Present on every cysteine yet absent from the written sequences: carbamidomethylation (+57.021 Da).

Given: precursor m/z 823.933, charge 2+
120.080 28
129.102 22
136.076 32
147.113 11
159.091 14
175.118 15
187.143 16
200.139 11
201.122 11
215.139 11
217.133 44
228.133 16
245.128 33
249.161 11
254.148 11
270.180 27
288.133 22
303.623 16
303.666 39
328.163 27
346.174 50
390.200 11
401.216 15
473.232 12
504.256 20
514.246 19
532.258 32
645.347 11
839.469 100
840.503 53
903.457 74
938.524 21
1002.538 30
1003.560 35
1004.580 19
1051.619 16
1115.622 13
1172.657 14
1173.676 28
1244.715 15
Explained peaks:
y1 147.113
y4 390.200
y9 903.457
y10 1002.538
y11 1115.622
b2 245.128
b3 346.174
b4 532.258
b5 645.347
y1-H2O 129.102
y9-CH4SO 839.469
y11-CH4SO 1051.619
b3-H2O 328.163
b4-H2O 514.246
a2 217.133
int GVL 270.180
imm F 120.080
imm W 159.091
Potential peptides:
1. PFTWIVPGVLM(+15.99)GGEK: 95%
2. PFTWIVP(+15.99)GVLMGGEK: 5%
Modified residues: oxidation on M11
Theoretical neutral mass: 1645.8538 Da
Backbone bonds with an ion: 7 of 14

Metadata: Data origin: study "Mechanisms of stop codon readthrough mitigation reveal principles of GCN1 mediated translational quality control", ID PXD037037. Species in the dataset: Caenorhabditis elegans and Homo sapiens. Enzyme used for proteolysis: trypsin. Tandem mass spectra were obtained on Q Exactive HF by means of HCD fragmentation.